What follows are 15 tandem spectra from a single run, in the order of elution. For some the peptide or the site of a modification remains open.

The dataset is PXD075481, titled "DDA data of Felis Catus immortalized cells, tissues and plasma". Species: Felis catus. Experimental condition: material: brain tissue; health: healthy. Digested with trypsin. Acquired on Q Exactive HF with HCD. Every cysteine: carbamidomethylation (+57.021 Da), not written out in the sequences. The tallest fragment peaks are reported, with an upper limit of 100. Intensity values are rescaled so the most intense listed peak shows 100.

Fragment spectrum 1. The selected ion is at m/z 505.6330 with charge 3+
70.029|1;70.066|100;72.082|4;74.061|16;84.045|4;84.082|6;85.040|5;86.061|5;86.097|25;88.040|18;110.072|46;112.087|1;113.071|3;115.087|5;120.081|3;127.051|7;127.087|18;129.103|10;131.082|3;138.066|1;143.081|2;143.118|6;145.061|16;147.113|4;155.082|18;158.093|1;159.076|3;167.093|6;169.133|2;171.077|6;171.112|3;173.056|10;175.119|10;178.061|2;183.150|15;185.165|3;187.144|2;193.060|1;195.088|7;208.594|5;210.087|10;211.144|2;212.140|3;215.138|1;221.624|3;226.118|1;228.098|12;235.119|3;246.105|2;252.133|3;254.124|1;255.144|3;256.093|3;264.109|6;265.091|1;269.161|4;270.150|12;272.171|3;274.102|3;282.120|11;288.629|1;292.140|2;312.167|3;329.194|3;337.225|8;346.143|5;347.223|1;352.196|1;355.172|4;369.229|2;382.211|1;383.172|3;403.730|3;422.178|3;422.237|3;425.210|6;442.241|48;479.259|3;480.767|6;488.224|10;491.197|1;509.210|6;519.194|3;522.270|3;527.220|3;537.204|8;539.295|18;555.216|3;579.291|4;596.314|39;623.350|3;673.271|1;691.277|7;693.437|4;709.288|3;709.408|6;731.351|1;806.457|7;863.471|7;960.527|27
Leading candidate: no peptide assigned

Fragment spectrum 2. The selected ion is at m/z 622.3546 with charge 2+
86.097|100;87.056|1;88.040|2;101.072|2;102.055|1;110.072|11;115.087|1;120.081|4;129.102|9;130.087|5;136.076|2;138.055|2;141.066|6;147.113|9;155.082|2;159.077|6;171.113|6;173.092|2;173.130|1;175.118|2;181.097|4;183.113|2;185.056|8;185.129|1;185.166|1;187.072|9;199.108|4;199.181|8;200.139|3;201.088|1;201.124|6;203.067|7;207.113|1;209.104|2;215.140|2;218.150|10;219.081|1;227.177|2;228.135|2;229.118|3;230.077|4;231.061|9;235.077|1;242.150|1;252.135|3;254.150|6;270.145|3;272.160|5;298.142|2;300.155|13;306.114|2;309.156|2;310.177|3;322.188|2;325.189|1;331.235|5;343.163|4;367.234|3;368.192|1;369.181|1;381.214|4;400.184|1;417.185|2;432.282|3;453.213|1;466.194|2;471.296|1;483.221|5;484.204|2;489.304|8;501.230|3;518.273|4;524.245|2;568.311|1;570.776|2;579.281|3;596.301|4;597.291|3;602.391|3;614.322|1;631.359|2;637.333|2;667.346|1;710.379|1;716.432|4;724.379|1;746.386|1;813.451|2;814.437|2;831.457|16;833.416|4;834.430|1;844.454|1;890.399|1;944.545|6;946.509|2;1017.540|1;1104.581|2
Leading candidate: none found

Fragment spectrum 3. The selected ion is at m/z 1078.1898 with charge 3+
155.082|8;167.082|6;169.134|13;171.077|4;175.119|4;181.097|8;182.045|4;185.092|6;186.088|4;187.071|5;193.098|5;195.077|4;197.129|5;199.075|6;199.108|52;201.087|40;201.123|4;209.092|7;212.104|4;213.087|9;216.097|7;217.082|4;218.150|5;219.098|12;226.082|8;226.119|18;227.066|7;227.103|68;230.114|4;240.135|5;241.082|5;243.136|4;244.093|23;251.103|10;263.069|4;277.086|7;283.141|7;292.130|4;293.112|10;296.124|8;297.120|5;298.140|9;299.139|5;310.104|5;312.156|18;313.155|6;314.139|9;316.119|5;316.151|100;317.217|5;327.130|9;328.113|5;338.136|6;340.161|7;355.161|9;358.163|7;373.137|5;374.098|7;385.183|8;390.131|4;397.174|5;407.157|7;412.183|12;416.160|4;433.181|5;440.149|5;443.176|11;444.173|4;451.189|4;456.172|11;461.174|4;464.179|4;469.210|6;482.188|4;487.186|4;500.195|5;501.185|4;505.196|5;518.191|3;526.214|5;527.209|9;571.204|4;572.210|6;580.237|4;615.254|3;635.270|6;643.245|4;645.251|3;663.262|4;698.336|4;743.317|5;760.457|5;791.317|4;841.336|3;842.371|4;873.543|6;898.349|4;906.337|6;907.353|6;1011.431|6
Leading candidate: ANQAIQM[Oxidation]ACQSLGEPGCTQAQVLSAATIVAK
Conf.: 0.40
Next best: something else 0.60
Matched peaks:
  218.15 y_2+
  317.22 y_3+
  760.46 y_8+
  873.54 y_9+
  186.09 b_2+
  385.18 b_4+
  201.12 y_2-NH3+
  297.12 b_3-NH3+

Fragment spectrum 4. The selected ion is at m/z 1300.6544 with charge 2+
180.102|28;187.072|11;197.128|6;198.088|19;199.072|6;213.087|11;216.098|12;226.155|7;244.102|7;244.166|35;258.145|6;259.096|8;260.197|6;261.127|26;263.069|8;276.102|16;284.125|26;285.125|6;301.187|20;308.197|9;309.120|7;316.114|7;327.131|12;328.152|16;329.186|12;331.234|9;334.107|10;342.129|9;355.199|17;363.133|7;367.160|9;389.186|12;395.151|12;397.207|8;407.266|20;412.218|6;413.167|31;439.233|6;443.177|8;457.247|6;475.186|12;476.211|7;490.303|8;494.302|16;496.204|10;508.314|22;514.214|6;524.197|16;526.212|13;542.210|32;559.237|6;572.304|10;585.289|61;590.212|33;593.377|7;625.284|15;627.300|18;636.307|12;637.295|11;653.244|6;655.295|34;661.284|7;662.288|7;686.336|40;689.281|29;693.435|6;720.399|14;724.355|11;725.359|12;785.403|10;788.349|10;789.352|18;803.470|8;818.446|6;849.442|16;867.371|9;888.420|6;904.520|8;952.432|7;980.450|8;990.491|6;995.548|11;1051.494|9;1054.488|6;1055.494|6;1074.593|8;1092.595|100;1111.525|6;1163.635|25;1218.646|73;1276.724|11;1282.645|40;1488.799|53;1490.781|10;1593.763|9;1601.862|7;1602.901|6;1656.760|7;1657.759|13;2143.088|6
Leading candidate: no peptide assigned
A peptide near this m/z would explain some peaks: GTGLQPGEEELPDIAPPLVTPDEPK (2+), giving b_3+ 216.10, y_2+ 244.17, y_5+ 585.29, y_6+ 686.34, y_7+ 785.40, y_10+ 1092.60, b_11+ 1111.53, y_11+ 1163.64, y_14+ 1488.80, y_20+ 2143.09

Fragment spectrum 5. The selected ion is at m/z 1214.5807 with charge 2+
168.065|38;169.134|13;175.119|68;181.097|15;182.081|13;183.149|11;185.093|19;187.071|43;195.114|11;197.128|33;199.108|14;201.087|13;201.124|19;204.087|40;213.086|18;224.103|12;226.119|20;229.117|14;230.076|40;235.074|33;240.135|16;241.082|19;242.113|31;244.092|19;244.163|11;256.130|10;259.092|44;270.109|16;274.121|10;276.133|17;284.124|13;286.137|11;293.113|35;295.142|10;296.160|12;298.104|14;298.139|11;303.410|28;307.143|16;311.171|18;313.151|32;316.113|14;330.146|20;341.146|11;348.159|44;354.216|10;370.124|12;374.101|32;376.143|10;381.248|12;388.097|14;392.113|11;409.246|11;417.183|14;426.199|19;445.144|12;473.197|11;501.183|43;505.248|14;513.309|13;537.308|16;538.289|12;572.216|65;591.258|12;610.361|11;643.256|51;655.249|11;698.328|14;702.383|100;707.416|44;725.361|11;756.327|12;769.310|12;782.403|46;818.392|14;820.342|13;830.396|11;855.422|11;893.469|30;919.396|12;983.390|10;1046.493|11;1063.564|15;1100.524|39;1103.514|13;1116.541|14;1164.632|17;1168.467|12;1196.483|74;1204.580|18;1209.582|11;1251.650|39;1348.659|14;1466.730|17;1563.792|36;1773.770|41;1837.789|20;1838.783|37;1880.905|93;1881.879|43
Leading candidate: M[Oxidation]SISLPSYESLTGLDESSPTAAR
Conf.: 0.80
Next best: something else 0.20
Matched peaks:
  175.12 y_1+
  818.39 y_8+
  1046.49 y_10+
  1103.51 y_11+
  1204.58 y_12+
  1880.91 y_18+
  235.07 b_2+
  348.16 b_3+
  330.15 b_3-H2O+
  417.18 b_4-H2O+

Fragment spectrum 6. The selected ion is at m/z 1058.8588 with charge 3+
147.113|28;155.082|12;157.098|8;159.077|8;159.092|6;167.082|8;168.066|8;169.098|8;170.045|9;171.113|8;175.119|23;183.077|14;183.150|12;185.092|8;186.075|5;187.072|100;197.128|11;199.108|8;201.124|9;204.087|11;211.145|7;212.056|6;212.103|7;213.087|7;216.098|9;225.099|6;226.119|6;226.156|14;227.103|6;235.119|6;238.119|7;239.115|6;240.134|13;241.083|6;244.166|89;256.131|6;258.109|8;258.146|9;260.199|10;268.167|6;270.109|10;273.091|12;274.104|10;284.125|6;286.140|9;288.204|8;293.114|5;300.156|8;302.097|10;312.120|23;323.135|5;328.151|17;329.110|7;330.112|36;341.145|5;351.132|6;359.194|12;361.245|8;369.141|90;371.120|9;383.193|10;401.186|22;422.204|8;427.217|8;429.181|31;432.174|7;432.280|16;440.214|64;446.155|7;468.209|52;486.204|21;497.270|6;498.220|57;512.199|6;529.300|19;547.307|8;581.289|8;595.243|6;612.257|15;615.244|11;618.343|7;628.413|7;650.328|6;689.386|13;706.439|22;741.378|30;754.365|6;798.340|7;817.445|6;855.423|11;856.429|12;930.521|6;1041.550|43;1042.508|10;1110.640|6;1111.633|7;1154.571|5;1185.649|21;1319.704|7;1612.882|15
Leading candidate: QAEGVLSSQEYVLSHTEMPGTLQAADATIK
Conf.: 0.90
Monoisotopic mass: 3173.5551 Da | Precursor mass error: -0.2 ppm | Intensity explained: 27% | Backbone bonds with an ion: 10 of 29 | Species: Felis catus | Order not shown by the fragments: Q1-M18, P19-T21
Matched peaks:
  147.11 y_1+
  260.20 y_2+
  361.25 y_3+
  432.28 y_4+
  547.31 y_5+
  618.34 y_6+
  689.39 y_7+
  817.45 y_8+
  930.52 y_9+
  1185.65 y_12+
  529.30 y_5-H2O+
  650.33 y_13-NH3++
  183.08 b_2-NH3+
  312.12 b_3-NH3+
  369.14 b_4-NH3+
  468.21 b_5-NH3+
  581.29 b_6-NH3+
  754.37 b_8-H2O+
  856.43 b_16-H2O++
  238.12 internal-PGT-H2O
  256.13 internal-PGT
  258.11 internal-AEG
  286.14 internal-EGV
  432.17 internal-SSQE
  497.27 internal-PGTLQ

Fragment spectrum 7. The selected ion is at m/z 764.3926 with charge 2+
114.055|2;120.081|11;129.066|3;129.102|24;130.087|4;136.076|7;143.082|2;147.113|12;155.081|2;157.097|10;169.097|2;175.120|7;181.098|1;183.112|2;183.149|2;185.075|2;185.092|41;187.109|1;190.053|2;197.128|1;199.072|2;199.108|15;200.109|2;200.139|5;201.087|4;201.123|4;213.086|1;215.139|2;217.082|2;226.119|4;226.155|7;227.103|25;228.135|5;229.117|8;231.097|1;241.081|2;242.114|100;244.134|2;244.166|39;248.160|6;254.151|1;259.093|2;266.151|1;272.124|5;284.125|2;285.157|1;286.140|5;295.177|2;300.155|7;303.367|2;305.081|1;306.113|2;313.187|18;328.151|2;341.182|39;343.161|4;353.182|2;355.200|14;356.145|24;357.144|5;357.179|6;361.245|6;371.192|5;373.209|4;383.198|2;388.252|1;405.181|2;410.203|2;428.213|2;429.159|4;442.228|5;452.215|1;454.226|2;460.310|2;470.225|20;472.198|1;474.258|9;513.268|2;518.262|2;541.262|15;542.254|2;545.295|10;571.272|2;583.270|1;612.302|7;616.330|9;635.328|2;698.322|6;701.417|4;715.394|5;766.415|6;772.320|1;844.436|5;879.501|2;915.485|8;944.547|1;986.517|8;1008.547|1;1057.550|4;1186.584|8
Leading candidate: unknown

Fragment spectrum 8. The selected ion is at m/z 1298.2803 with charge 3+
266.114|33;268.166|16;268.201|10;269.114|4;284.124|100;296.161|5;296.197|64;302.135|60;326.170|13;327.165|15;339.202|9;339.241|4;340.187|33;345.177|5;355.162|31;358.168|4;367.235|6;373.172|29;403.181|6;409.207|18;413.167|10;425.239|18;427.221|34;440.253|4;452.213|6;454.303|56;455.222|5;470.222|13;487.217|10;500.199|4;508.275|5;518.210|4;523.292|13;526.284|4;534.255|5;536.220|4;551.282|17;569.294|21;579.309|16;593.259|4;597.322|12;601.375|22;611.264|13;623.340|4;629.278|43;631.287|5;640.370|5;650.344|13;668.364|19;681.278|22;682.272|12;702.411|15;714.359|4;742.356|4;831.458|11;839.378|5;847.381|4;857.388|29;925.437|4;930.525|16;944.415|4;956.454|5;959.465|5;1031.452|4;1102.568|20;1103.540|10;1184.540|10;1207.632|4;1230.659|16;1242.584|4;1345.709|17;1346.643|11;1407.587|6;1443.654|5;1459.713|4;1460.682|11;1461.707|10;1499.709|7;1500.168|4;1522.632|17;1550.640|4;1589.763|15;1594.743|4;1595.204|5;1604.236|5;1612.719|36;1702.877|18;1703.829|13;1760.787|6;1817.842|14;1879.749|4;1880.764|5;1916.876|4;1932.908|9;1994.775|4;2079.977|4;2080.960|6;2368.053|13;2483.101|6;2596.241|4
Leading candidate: not identified

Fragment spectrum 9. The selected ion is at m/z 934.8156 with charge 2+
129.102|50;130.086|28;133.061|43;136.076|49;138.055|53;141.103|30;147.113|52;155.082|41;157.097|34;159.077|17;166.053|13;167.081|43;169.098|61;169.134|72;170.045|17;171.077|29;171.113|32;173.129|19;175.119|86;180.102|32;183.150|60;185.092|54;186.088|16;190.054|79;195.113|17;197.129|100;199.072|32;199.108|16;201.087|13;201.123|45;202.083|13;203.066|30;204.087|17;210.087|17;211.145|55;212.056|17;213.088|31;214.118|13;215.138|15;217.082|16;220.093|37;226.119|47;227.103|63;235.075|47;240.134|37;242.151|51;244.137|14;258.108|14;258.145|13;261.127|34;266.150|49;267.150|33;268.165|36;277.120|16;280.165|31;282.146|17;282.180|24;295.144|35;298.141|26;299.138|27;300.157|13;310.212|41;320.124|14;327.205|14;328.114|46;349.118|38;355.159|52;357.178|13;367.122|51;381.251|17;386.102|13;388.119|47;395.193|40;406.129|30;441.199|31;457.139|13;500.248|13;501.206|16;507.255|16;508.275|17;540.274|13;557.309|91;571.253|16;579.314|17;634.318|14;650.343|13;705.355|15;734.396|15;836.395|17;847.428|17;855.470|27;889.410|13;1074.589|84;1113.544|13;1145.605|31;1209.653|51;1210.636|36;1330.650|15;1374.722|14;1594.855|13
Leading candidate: no confident match

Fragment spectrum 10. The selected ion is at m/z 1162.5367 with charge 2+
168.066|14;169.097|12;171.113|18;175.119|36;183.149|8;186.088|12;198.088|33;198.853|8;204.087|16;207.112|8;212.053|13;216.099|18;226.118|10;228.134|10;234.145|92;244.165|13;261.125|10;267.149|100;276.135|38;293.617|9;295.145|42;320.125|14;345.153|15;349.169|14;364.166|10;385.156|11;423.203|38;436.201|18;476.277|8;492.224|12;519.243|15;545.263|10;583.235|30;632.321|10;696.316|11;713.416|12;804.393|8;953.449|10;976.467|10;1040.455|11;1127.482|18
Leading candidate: unidentified

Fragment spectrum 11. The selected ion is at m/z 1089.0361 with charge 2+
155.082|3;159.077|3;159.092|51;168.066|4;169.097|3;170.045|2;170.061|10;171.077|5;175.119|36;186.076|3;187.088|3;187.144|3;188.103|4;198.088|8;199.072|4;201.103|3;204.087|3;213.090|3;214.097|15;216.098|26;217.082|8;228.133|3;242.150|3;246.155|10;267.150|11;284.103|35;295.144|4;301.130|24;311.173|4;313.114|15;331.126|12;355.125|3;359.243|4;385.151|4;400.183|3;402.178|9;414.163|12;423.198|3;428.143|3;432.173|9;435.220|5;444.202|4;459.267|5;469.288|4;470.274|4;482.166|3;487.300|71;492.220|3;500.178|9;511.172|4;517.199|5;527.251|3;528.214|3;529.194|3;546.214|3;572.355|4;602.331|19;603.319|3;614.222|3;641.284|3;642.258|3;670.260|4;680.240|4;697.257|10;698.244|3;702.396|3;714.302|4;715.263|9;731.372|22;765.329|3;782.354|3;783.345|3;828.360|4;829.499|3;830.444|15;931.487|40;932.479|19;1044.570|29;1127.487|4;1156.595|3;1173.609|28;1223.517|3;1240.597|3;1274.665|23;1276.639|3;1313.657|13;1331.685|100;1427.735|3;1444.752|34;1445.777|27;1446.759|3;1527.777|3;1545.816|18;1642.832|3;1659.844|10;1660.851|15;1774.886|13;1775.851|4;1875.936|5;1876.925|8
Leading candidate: unidentified

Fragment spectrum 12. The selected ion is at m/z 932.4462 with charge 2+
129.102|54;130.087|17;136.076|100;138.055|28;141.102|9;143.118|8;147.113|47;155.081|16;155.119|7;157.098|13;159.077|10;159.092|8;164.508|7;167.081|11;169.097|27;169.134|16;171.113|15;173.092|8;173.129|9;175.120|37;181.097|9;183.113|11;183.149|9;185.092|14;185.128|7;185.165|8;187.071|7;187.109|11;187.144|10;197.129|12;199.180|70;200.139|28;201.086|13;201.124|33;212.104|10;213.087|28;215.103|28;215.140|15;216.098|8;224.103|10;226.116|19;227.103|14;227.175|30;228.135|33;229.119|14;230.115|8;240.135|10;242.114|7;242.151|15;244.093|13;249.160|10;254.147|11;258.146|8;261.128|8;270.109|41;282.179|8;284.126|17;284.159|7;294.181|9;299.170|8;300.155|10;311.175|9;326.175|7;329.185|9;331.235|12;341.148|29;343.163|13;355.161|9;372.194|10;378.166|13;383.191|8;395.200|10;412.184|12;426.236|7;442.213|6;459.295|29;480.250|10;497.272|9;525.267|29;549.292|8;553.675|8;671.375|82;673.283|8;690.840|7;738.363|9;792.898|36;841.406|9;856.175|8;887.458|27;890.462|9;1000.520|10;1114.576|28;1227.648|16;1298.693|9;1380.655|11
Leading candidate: unidentified

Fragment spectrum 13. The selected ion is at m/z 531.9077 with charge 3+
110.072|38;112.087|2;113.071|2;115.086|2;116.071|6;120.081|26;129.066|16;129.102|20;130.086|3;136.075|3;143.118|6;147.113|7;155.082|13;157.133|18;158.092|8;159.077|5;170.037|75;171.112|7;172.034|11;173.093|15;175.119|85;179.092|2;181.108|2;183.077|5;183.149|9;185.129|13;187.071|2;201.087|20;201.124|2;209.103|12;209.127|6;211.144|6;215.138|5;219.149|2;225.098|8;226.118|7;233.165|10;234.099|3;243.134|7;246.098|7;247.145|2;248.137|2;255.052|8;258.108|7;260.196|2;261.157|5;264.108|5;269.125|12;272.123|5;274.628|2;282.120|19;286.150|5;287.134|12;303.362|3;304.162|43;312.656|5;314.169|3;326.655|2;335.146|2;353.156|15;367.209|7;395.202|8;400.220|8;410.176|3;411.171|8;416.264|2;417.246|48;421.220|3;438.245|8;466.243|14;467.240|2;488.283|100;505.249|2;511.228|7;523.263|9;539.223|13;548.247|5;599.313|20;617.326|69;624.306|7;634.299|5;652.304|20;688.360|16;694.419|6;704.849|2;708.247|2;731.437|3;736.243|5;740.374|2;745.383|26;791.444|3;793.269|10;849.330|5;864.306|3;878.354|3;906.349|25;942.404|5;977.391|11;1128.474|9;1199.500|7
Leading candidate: no peptide assigned

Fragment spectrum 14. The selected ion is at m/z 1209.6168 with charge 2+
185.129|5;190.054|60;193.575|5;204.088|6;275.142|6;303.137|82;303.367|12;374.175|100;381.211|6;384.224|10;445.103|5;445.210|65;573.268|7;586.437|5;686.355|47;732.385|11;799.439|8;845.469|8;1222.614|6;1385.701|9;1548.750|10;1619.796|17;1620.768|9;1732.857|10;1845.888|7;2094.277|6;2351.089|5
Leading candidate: unknown

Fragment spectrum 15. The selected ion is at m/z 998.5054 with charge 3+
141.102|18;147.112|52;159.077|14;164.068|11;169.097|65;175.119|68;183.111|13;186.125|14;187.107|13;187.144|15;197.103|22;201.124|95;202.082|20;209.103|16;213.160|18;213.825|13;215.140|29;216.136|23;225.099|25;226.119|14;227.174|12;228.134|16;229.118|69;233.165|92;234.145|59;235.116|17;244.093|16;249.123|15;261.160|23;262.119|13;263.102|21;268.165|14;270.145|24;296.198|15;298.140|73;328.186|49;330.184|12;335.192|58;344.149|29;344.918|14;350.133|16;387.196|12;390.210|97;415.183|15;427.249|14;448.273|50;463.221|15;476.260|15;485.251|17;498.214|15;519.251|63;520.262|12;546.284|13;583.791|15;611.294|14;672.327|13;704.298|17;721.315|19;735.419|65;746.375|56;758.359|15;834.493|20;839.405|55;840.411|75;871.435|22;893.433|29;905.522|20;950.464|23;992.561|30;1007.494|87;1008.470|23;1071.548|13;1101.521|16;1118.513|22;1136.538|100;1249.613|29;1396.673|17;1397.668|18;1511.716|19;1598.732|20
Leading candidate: VSNSDFVALTTFLSDFIENFNIESQR
Conf.: 0.90
Monoisotopic mass: 2992.4454 Da | Precursor mass error: +16.3 ppm | Intensity explained: 30% | Backbone bonds with an ion: 12 of 25 | Species: Felis catus | Order not shown by the fragments: V1-S2, N3-L13, N21-I22, S24-Q25
Matched peaks:
  175.12 y_1+
  390.21 y_3+
  519.25 y_4+
  746.38 y_6+
  893.43 y_7+
  1007.49 y_8+
  1136.54 y_9+
  1249.61 y_10+
  1396.67 y_11+
  1511.72 y_12+
  1598.73 y_13+
  187.11 b_2+
  1118.51 y_9-H2O+
  169.10 b_2-H2O+
  350.13 internal-SDF
  1397.67 y_11+ isotope